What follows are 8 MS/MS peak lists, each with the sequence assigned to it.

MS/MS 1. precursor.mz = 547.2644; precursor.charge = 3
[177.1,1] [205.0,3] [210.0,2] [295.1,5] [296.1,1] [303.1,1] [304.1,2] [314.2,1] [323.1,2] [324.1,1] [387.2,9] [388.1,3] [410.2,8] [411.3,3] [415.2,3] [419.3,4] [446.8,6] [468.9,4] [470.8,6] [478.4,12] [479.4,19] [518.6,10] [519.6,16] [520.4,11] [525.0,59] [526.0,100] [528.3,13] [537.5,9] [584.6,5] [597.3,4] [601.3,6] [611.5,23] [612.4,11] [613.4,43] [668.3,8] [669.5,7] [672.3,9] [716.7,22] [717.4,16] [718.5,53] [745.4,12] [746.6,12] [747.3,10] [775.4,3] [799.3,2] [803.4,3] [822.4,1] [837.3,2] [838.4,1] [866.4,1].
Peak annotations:
| m/z | ion |
|---|---|
| 205.0 | b2 |
| 387.2 | a4 |
| 410.2 | y3-NH3 or b8-H2O(2+) |
| 415.2 | b4 |
| 419.3 | b8(2+) |
| 470.8 | y8(2+) |
| 479.4 | y13(3+) |
| 528.3 | y9(2+) |
| 601.3 | y5 |
| 613.4 | y11(2+) |
| 672.3 | y6 |
| 718.5 | y13(2+) |
| 747.3 | y14(2+) |
| 803.4 | y7 |
ID: M[+15.9949]GPLGLDHMASSIER[+10.0083] (high)
Bonds covered: 8 of 14
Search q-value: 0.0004
Protein: Heterogeneous nuclear ribonucleoprotein M (HNRNPM, P52272)
Measured neutral mass: 1638.771 Da

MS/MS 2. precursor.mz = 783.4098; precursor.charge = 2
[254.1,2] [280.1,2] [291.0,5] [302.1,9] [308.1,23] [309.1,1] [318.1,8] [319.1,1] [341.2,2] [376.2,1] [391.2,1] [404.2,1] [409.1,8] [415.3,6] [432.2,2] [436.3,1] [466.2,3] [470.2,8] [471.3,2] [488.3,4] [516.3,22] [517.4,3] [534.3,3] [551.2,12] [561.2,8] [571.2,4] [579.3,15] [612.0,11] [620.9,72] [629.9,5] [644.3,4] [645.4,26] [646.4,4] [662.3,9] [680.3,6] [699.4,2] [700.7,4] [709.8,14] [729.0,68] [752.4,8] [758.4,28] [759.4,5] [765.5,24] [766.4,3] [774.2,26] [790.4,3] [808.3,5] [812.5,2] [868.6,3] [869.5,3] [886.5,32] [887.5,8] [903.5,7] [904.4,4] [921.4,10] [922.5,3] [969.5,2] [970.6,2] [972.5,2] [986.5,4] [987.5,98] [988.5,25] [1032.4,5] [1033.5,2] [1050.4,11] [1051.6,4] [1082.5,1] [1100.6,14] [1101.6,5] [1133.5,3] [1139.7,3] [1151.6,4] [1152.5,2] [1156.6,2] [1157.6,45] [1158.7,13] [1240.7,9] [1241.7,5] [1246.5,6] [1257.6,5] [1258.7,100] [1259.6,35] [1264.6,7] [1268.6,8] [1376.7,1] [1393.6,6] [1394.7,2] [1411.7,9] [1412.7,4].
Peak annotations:
| m/z | ion |
|---|---|
| 280.1 | a2 |
| 291.0 | b2-NH3 |
| 302.1 | y2 |
| 308.1 | b2 |
| 409.1 | b3 |
| 415.3 | y3 |
| 466.2 | b4 |
| 516.3 | y4 |
| 517.4 | y4 M+1 |
| 551.2 | a5 |
| 561.2 | b5-H2O |
| 579.3 | b5 |
| 620.9 | y11-H2O(2+) |
| 629.9 | y11(2+) |
| 645.4 | y5 |
| 646.4 | y5 M+1 |
| 662.3 | b6-H2O |
| 680.3 | b6 |
| 709.8 | y12(2+) |
| 758.4 | y6 |
| 759.4 | y6 M+1 |
| 774.2 | p-H2O(2+) |
| 790.4 | b7-H2O |
| 808.3 | b7 |
| 886.5 | y7 |
| 887.5 | y7 M+1 |
| 903.5 | b8-H2O |
| 921.4 | b8 |
| 922.5 | b8 M+1 |
| 969.5 | y8-H2O |
| 987.5 | y8 |
| 988.5 | y8 M+1 |
| 1032.4 | b9-H2O |
| 1050.4 | b9 |
| 1051.6 | b9 M+1 |
| 1100.6 | y9 |
| 1101.6 | y9 M+1 |
| 1133.5 | b10-H2O |
| 1139.7 | y10-H2O |
| 1151.6 | b10 |
| 1152.5 | b10 M+1 |
| 1157.6 | y10 |
| 1158.7 | y10 M+1 |
| 1240.7 | y11-H2O |
| 1246.5 | b11-H2O |
| 1258.7 | y11 |
| 1259.6 | y11 M+1 |
| 1264.6 | b11 |
| 1393.6 | b12-H2O |
| 1411.7 | b12 |
| 1412.7 | b12 M+1 |
ID: FC[+57.0215]TGLTQIETLFK[+8.0142] (high)
Bonds covered: 12 of 12
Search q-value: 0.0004
Protein: Creatine kinase B-type (CKB, P12277)
Measured neutral mass: 1564.805 Da

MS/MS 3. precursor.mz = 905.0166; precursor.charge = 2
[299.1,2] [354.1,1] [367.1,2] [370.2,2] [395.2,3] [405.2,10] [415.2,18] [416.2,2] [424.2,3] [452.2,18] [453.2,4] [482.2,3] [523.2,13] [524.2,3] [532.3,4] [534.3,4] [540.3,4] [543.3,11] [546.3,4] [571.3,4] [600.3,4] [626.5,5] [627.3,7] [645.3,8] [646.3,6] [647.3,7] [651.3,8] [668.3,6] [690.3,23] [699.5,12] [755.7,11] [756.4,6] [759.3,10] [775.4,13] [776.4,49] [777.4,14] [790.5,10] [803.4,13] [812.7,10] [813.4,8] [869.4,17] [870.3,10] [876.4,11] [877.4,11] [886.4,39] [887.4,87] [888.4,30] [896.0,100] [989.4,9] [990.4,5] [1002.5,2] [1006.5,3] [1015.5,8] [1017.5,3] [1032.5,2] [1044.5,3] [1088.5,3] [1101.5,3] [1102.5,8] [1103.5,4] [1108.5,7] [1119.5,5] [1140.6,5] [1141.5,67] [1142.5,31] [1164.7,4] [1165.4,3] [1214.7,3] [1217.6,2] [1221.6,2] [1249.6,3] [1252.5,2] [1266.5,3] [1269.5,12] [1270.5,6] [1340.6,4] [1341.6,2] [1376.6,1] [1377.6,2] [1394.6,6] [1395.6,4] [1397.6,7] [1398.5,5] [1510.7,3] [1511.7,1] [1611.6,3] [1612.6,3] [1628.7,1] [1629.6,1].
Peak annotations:
| m/z | ion |
|---|---|
| 299.1 | b3 |
| 395.2 | b4-NH3 |
| 415.2 | y3 |
| 416.2 | y3 M+1 |
| 452.2 | b5-NH3 |
| 453.2 | b5-NH3 M+1 |
| 523.2 | b6-NH3 |
| 524.2 | b6-NH3 M+1 |
| 540.3 | b6 |
| 543.3 | y4 |
| 571.3 | y9(2+) |
| 651.3 | b7-NH3 |
| 668.3 | b7 |
| 690.3 | y5 |
| 699.5 | y12(2+) |
| 803.4 | y6 |
| 812.7 | y14(2+) |
| 876.4 | b9-NH3 |
| 896.0 | p-H2O(2+) |
| 989.4 | b10-NH3 |
| 990.4 | b10-NH3 M+1 |
| 1006.5 | b10 |
| 1044.5 | y8 |
| 1119.5 | b11 |
| 1141.5 | y9 |
| 1142.5 | y9 M+1 |
| 1249.6 | b12-NH3 |
| 1269.5 | y10 |
| 1270.5 | y10 M+1 |
ID: QGILGAQPQLIFQPHR[+6.0201] (high)
Bonds covered: 10 of 15
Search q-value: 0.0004
Protein: Cell cycle and apoptosis regulator protein 2 (CCAR2, Q8N163)
Measured neutral mass: 1808.019 Da

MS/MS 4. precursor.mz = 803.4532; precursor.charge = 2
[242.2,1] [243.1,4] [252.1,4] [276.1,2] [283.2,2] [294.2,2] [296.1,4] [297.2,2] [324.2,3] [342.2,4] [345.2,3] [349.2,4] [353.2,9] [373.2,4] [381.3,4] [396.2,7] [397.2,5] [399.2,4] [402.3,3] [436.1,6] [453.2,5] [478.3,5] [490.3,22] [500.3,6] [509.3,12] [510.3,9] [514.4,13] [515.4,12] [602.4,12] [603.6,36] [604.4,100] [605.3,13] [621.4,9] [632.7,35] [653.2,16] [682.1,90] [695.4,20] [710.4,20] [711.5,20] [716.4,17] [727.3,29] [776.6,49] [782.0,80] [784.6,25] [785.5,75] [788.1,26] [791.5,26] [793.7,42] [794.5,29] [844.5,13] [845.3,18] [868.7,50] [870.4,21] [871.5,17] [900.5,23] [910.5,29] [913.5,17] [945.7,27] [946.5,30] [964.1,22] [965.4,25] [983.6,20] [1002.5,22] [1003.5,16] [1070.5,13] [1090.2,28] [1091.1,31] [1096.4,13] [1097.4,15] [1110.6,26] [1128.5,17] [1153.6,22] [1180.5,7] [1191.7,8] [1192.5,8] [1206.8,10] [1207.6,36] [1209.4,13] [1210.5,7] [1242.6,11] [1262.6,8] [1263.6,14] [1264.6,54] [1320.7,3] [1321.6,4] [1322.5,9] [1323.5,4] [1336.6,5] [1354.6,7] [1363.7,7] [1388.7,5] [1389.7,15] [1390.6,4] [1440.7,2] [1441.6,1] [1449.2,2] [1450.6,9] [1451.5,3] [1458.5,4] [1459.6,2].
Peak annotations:
| m/z | ion |
|---|---|
| 243.1 | b2 |
| 252.1 | y2 |
| 324.2 | b3-H2O |
| 342.2 | b3 |
| 353.2 | y3 |
| 381.3 | b4-H2O |
| 399.2 | b4 |
| 478.3 | b5-H2O |
| 500.3 | y4 |
| 604.4 | y11(2+) |
| 632.7 | y12(2+) |
| 900.5 | y8 |
| 1110.6 | y10 |
| 1207.6 | y11 |
| 1264.6 | y12 |
| 1336.6 | b13-H2O |
| 1354.6 | b13 |
| 1363.7 | y13 |
ID: ELVGPPLAETVFTPK[+8.0142] (high)
Bonds covered: 8 of 14
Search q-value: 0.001
Protein: E3 SUMO-protein ligase RanBP2 (RANBP2, P49792)
Measured neutral mass: 1604.892 Da

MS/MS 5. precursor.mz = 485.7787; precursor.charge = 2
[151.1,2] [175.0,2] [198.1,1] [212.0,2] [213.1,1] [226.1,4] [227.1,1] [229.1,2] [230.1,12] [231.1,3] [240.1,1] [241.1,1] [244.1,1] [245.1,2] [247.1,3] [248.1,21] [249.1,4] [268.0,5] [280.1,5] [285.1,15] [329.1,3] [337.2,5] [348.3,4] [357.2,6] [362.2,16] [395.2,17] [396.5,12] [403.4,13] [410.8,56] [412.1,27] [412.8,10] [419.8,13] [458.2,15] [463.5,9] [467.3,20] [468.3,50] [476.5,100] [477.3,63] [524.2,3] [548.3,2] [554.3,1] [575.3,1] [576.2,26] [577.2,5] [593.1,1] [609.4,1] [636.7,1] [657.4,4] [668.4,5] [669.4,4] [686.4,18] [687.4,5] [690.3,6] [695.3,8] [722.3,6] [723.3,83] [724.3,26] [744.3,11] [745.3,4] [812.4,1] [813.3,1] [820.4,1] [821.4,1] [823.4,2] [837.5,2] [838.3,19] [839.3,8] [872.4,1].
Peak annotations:
| m/z | ion |
|---|---|
| 151.1 | y1 |
| 230.1 | y2-H2O |
| 248.1 | y2 |
| 268.0 | b2-NH3 |
| 285.1 | b2 |
| 362.2 | b5(2+) |
| 395.2 | y3 |
| 403.4 | y6-H2O(2+) |
| 410.8 | b6(2+) |
| 476.5 | p-H2O(2+) |
| 524.2 | y4 |
| 548.3 | a4 |
| 576.2 | b4 |
| 577.2 | b4 M+1 |
| 668.4 | y5-H2O |
| 686.4 | y5 |
| 687.4 | y5 M+1 |
| 695.3 | a5 |
| 723.3 | b5 |
| 724.3 | b5 M+1 |
| 823.4 | y6 |
ID: FHR[+6.0201]EFPK[+4.0251] (high)
Bonds covered: 6 of 6
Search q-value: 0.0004
Protein: Acetyl-CoA carboxylase 1 (ACACA, Q13085)
Measured neutral mass: 969.543 Da

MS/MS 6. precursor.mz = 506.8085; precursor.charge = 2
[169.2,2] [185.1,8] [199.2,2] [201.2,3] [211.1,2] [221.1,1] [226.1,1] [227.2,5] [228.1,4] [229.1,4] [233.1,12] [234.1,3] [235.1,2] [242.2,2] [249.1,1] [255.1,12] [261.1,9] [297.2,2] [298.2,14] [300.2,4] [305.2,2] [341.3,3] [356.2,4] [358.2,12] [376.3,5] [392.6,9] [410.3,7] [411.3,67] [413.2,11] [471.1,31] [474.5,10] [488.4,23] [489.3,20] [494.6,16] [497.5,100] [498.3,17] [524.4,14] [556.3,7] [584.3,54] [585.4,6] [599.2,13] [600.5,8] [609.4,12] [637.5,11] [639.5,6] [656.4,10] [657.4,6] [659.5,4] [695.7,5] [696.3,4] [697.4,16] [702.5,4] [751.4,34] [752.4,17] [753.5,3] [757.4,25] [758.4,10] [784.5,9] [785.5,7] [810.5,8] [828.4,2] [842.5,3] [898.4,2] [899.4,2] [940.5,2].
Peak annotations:
| m/z | ion |
|---|---|
| 185.1 | y1 |
| 201.2 | a2 |
| 211.1 | b2-H2O |
| 229.1 | b2 |
| 298.2 | y2 |
| 358.2 | b3-H2O |
| 411.3 | y3 |
| 489.3 | b4 |
| 497.5 | p-H2O(2+) |
| 524.4 | y4 |
| 584.3 | b5-H2O |
| 585.4 | b5-H2O M+1 |
| 637.5 | y5 |
| 697.4 | b6-H2O |
| 784.5 | y6 |
| 810.5 | b7-H2O |
| 828.4 | b7 |
ID: EVM[+15.9949]LILIR[+10.0083] (high)
Bonds covered: 6 of 7
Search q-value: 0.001
Protein: Splicing factor 3B subunit 1 (SF3B1, O75533)
Measured neutral mass: 1011.602 Da

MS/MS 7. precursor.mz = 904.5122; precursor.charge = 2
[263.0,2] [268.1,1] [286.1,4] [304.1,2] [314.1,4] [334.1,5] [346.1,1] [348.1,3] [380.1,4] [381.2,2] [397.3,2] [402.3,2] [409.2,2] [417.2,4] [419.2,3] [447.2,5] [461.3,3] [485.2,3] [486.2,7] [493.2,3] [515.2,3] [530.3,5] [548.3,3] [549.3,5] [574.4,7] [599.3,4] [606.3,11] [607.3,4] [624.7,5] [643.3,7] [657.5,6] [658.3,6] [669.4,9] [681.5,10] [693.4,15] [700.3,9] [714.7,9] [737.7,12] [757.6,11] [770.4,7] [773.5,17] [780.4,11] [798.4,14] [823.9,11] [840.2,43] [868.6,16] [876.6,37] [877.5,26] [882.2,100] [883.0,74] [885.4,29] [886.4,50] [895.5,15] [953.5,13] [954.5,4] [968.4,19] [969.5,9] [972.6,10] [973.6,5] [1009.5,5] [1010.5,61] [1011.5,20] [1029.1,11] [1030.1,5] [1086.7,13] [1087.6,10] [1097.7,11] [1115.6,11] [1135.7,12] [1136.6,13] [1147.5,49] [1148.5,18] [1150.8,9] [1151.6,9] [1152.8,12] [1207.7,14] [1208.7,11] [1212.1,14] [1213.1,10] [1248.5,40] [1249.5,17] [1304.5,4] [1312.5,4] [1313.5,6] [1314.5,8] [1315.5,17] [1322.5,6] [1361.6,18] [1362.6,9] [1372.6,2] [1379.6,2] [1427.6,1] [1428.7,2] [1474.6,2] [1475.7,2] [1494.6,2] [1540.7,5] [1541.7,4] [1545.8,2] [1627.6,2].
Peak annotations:
| m/z | ion |
|---|---|
| 263.0 | b2 |
| 268.1 | y2 |
| 334.1 | b3 |
| 381.2 | y3 |
| 419.2 | a4 |
| 447.2 | b4 |
| 549.3 | y5 |
| 574.4 | y11(2+) |
| 606.3 | y6 |
| 607.3 | y6 M+1 |
| 624.7 | y12(2+) |
| 643.3 | b6-H2O |
| 681.5 | y13(2+) |
| 693.4 | y7 |
| 737.7 | y14(2+) |
| 770.4 | a7 |
| 773.5 | y15(2+) |
| 780.4 | b7-H2O |
| 798.4 | b7 |
| 840.2 | y8 |
| 895.5 | p-H2O(2+) |
| 953.5 | y9 |
| 954.5 | y9 M+1 |
| 968.4 | b9 |
| 969.5 | b9 M+1 |
| 1010.5 | y10 |
| 1011.5 | y10 M+1 |
| 1115.6 | b10 |
| 1147.5 | y11 |
| 1148.5 | y11 M+1 |
| 1248.5 | y12 |
| 1249.5 | y12 M+1 |
| 1361.6 | y13 |
| 1362.6 | y13 M+1 |
| 1427.6 | b14 |
| 1474.6 | y14 |
| 1475.7 | y14 M+1 |
| 1540.7 | b15 |
| 1541.7 | b15 M+1 |
ID: VYAILTHGIFSGPAISR[+6.0201] (high)
Bonds covered: 13 of 16
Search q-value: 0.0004
Measured neutral mass: 1807.010 Da

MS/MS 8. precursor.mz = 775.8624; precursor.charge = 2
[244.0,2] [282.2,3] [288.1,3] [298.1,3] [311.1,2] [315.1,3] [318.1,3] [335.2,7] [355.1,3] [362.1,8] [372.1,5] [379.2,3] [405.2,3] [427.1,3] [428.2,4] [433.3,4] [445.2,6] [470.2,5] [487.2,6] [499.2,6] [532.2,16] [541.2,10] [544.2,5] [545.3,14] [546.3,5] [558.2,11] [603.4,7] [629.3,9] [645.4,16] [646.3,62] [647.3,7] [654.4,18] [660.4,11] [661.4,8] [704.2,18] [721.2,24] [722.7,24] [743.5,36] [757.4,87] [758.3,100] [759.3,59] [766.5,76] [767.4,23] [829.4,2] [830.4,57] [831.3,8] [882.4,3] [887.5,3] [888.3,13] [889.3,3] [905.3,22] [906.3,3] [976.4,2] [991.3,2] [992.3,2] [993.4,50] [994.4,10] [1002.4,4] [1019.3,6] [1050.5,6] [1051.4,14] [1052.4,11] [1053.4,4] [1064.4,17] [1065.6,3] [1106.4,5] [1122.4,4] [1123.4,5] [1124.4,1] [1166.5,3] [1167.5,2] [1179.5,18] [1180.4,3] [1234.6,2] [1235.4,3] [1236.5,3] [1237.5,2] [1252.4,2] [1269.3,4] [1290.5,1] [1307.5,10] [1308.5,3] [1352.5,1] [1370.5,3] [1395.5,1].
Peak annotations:
| m/z | ion |
|---|---|
| 244.0 | b2 |
| 282.2 | y2 |
| 355.1 | b3-NH3 |
| 372.1 | b3 |
| 427.1 | y3-H2O |
| 428.2 | y3-NH3 |
| 445.2 | y3 |
| 470.2 | b4-NH3 |
| 487.2 | b4 |
| 532.2 | y4 |
| 541.2 | b5-NH3 |
| 558.2 | b5 |
| 629.3 | y5-NH3 |
| 645.4 | y11-H2O(2+) |
| 646.3 | y5 |
| 647.3 | y5 M+1 |
| 654.4 | y11(2+) |
| 704.2 | b6-NH3 |
| 721.2 | b6 |
| 759.3 | y6 |
| 766.5 | p-H2O(2+) |
| 830.4 | y7 |
| 831.3 | y7 M+1 |
| 888.3 | b8-NH3 |
| 889.3 | b8-NH3 M+1 |
| 905.3 | b8 |
| 906.3 | b8 M+1 |
| 976.4 | y8-NH3 |
| 993.4 | y8 |
| 994.4 | y8 M+1 |
| 1002.4 | b9-NH3 |
| 1019.3 | b9 |
| 1064.4 | y9 |
| 1065.6 | y9 M+1 |
| 1106.4 | b10 |
| 1179.5 | y10 |
| 1180.4 | y10 M+1 |
| 1252.4 | b11-NH3 |
| 1269.3 | b11 |
| 1290.5 | y11-NH3 |
| 1307.5 | y11 |
| 1308.5 | y11 M+1 |
| 1352.5 | b12-H2O |
| 1370.5 | b12 |
ID: NEQDAYAINSYTR[+6.0201] (high)
Bonds covered: 11 of 12
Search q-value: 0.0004
Protein: Acetyl-CoA acetyltransferase, mitochondrial (ACAT1, P24752)
Measured neutral mass: 1549.710 Da

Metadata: The sample was prepared from Homo sapiens. The protein sample was treated with trypsin for digestion. Mass spectrometer used: LTQ Orbitrap Velos. Fragments were measured at unit resolution, so match them within 0.5 m/z.